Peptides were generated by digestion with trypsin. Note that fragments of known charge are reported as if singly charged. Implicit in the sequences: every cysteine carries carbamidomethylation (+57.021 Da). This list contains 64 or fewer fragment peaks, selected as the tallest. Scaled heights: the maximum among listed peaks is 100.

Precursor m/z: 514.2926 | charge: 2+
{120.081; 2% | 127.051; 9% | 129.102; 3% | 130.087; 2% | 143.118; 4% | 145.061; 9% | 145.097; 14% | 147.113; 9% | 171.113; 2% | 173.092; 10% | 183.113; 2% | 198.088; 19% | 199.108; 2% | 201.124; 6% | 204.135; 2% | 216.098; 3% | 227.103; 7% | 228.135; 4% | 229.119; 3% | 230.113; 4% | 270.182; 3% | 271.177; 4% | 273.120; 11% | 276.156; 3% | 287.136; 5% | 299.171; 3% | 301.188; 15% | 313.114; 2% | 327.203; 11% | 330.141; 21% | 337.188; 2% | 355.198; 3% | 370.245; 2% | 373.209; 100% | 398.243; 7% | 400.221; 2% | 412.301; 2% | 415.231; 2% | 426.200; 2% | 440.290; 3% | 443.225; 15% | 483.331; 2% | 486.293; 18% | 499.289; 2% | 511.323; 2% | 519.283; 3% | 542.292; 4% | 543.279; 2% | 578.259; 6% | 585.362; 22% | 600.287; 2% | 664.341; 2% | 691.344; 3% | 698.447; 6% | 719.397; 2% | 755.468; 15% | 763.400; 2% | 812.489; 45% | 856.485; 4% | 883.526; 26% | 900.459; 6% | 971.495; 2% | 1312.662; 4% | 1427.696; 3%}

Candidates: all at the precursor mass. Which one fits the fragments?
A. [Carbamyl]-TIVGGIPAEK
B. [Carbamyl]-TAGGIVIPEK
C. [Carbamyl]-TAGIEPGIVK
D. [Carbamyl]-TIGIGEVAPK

Answer B: [Carbamyl]-TAGGIVIPEK. Per candidate, the matched b and y ions number 4 for A, 15 for B, 7 for C and 3 for D.

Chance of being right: 90%
Assigned peaks: {"y1": 147.113, "y2": 276.156, "y3": 373.209, "y4": 486.293, "y5": 585.362, "y6": 698.447, "y7": 755.468, "y8": 812.489, "y9": 883.526, "b1": 145.061, "b2": 216.098, "b3": 273.120, "b4": 330.141, "b5": 443.225, "b6": 542.292, "y1-18": 129.102, "y1-17": 130.087, "y3-18": 355.198, "b2-18": 198.088, "a5": 415.231, "int(GI-28)": 143.118, "int(GI)": 171.113, "int(PE-28)": 199.108, "int(PE)": 227.103, "int(GGI)": 228.135, "int(GIV)": 270.182, "int(AGGI)": 299.171, "int(GGIV)": 327.203}